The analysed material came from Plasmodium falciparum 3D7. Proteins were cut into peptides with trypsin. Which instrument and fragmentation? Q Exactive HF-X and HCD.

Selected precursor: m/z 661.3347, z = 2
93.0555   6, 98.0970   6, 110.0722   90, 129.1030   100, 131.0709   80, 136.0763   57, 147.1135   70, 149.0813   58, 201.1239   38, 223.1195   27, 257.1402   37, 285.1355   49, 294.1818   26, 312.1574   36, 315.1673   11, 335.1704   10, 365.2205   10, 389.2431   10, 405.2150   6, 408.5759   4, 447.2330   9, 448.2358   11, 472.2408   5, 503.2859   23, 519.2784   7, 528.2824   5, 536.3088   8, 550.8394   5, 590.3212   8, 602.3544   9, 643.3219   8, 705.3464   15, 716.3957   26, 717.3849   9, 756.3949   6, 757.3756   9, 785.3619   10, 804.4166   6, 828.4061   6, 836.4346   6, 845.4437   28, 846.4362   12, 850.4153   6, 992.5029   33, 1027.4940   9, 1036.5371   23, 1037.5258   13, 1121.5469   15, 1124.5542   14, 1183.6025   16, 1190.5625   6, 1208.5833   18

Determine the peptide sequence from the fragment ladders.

The precursor's neutral mass is 1320.655 Da, given m/z 661.3347 and charge 2+.

The y ions, taken from the C-terminus, build up from water plus a proton (19.018):
y1 147.1135: +128.0957 = K
y3 389.2431: +242.1296 = a gap (could be E + L/I, or K + N, in either order)
y4 503.2859: +114.0428 = N
y5 602.3544: +99.0685 = V
y6 716.3957: +114.0413 = N
y7 845.4437: +129.0480 = E
y8 992.5029: +147.0592 = F
y9 1121.5469: +129.0440 = E
y10 1208.5833: +87.0364 = S
MH+ - last y ion: 113.08 = L/I

Reading, N- to C-terminus: LSEFENVN[242.1296]K (unresolved stretches are given as masses). Each L may be isoleucine.

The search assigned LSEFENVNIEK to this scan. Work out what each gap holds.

IE weighs 242.127, for the gap of 242.1296.
Whole peptide: calculated 1320.656 Da, measured 1320.655.

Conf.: almost certain
Marked peaks: {"y1-H2O": 129.1030, "y1": 147.1135, "b2": 201.1239, "b3-H2O": 312.1574, "y8": 992.5029, "y7": 845.4437, "y6": 716.3957, "y4": 503.2859, "y10": 1208.5833, "y9": 1121.5469, "y3": 389.2431, "y5": 602.3544, "y10-H2O": 1190.5625, "y7-NH3": 828.4061}